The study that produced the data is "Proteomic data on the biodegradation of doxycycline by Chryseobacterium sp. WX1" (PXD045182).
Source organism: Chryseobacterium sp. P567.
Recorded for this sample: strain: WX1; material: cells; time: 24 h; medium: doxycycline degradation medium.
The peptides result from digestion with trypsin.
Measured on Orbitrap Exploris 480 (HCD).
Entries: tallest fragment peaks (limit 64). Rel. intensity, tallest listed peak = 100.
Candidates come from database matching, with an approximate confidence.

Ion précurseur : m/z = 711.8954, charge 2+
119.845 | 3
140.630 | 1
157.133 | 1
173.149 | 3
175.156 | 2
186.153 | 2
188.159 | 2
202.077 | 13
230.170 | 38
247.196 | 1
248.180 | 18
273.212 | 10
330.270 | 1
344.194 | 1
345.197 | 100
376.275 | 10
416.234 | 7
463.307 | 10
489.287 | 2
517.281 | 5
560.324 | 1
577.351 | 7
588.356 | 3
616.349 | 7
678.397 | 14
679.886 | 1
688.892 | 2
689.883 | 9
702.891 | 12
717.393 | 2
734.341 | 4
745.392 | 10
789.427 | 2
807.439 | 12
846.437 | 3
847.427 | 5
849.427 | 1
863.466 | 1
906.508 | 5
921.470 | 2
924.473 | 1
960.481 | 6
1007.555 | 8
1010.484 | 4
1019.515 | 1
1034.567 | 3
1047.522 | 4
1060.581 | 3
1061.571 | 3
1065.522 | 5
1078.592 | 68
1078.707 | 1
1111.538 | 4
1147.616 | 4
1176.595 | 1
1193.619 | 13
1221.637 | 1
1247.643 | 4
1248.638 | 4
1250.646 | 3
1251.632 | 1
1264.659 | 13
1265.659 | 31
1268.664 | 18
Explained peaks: 376.275: y1 +K(tmt) | 463.307: y2 +S | 577.351: y3 +N | 678.397: y4 +T | 807.439: y5 +E | 906.508: y6 +V | 1007.555: y7 +T | 1078.592: y8 +A | 345.197: b1 +(tmt)-N(deam) | 416.234: b2 +A | 517.281: b3 +T | 616.349: b4 +V | 745.392: b5 +E | 846.437: b6 +T | 960.481: b7 +N | 1047.522: b8 +S | 560.324: y3-17 | 789.427: y5-18 | 1060.581: y8-18 | 1061.571: y8-17 | 489.287: a3 | 588.356: a4 | 717.393: a5 | 1019.515: a8 | 702.891: prec-18(2+) | 230.170: whole tag
Leading candidate: (tmt)-N(deam)ATVETNSK(tmt) (0.99)
PTMs: a TMT 6/10/11-plex tag on the N-terminus, deamidation on N1 and a TMT 6/10/11-plex tag on K9; Mass error: -0.4 ppm; Bonds covered: 8 of 8; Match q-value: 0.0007; Precursor neutral mass: 1421.776 Da